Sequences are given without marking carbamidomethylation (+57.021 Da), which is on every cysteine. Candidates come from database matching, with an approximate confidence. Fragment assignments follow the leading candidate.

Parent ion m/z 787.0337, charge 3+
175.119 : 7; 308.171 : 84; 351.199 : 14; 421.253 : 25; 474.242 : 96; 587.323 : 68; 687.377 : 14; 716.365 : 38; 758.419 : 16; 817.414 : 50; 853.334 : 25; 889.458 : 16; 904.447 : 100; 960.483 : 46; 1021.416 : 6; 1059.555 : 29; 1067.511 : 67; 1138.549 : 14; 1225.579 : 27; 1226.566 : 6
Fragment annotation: 175.119 = y1; 474.242 = y4; 587.323 = y5; 716.365 = y6; 817.414 = y7; 904.447 = y8; 1067.511 = y9; 1138.549 = y10; 1225.579 = y11; 853.334 = b7; 1021.416 = b9
Proposed sequence: EAYESCLPALSAYSTELGQNR, confident, 99%
PTMs: only the fixed ones; Elemental formula: C100H155N27O37S; Calculated monoisotopic mass: 2358.0798 Da; Explained intensity: 67%; Bonds covered: 11 of 20; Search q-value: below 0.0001; Taxon: Pseudomonas putida; Precursor neutral mass: 2358.079 Da

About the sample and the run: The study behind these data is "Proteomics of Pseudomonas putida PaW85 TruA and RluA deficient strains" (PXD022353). The sample was sourced from Pseudomonas putida KT2440. Cleavage enzyme: trypsin. Which instrument? LTQ Orbitrap XL.